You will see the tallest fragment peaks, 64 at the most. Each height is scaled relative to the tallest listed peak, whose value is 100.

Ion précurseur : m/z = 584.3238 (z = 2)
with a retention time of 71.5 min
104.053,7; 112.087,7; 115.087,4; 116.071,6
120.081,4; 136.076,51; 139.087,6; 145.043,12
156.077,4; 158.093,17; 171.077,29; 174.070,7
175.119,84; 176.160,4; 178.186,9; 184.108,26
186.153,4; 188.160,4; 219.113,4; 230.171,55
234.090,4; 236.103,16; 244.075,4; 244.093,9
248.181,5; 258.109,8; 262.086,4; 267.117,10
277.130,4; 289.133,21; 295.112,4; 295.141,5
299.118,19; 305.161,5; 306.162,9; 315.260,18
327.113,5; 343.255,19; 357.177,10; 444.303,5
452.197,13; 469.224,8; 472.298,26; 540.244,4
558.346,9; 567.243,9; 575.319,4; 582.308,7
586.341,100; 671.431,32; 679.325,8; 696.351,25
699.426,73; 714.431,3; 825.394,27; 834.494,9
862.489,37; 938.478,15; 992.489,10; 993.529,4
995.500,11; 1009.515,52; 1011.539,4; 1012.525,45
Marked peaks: y1 = 175.119, y2 = 306.162, y3 = 469.224, y4 = 582.308, y5 = 696.351, y6 = 825.394, b1 = 343.255, b2 = 472.298, b3 = 586.341, b4 = 699.426, b5 = 862.489, b6 = 993.529, y1-NH3 = 158.093, y2-NH3 = 289.133, y3-NH3 = 452.197, y5-NH3 = 679.325, a1 = 315.260, a2 = 444.303, a3 = 558.346, a4 = 671.431, a5 = 834.494, precursor-H2O 2+ = 575.319, int EN = 244.093, int YM-CO = 267.117, int YM = 295.112, int ENI = 357.177, M immonium = 104.053, R-NH3 immonium = 112.087, Y immonium = 136.076, whole tag = 230.171
Leading candidate: [+229.1629]-IENIYMR (0.99)
Chemical formula: C49[13C]4H87N12[15N]O14S
Precursor error: +0.8 ppm
Explained intensity: 67%
Backbone bonds with an ion: 6 of 6
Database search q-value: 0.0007
Organism: Homo sapiens
Neutral mass: 1166.633 Da
Stretches of unproven order: none

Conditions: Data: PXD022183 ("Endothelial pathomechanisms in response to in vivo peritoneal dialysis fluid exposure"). organism=Homo sapiens. Peptides were generated by digestion with trypsin. Acquisition details: instrument Q Exactive, fragmentation HCD.